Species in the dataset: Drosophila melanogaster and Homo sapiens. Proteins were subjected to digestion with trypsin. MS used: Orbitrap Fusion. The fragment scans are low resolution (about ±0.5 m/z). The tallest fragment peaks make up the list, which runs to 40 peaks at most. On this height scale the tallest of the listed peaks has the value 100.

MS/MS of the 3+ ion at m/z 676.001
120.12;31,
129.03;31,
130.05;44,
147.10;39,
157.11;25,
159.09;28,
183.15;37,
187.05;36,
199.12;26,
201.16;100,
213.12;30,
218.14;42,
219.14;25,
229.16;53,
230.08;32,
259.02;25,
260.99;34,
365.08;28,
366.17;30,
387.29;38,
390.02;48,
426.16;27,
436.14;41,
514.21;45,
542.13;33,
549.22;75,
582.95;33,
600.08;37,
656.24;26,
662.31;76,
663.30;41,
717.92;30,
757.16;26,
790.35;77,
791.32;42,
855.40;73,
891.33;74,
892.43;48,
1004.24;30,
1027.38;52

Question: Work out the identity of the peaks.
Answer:
mz,ion
147.10,y1+
218.14,y2+
365.08,y3+
183.15,y3++
436.14,y4+
549.22,y5+
662.31,y6+
790.35,y7+
891.33,y8+
229.16,b2+
129.03,y1-H2O+
201.16,a2+
120.12,imm. F
663.30,y6+ isotope
791.32,y7+ isotope
892.43,y8+ isotope

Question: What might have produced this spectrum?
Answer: EVMEEMGESLTQIIAFAK
Estimated probability: 0.99

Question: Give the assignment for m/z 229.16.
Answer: m/z: 229.16 | Ion: b2+ | Description: the first 2 residues (EV), charge 1+

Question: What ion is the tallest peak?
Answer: Peak at m/z 201.16, assigned a2+: the first 2 residues (EV), charge 1+, minus CO.

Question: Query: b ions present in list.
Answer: b2.